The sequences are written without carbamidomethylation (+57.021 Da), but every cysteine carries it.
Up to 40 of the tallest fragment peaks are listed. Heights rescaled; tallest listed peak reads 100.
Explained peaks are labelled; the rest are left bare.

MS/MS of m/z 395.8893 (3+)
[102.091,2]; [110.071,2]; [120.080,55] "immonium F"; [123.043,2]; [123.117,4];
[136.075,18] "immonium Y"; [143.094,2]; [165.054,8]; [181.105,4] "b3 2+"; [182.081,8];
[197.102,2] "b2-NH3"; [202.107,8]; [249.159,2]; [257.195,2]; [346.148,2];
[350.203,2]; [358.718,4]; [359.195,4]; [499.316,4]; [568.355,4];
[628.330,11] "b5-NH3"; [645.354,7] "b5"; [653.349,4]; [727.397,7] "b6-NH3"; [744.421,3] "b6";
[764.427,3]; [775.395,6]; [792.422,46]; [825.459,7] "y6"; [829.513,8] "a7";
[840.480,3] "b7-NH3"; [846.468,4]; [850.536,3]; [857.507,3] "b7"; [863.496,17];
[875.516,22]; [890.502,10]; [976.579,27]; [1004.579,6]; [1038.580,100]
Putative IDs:
1. GRFQRVLYF (85%)
Modifications: none; Monoisotopic mass: 1184.6455 Da; Mass error: +0.5 ppm; Intensity explained: 29%; Cleavages seen: 4 of 8; Measured neutral mass: 1184.646 Da

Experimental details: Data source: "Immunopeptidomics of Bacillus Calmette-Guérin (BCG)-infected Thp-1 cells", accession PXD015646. Take into account that no protease digestion was applied to these peptides. Tandem mass spectra were obtained on Orbitrap Fusion Lumos.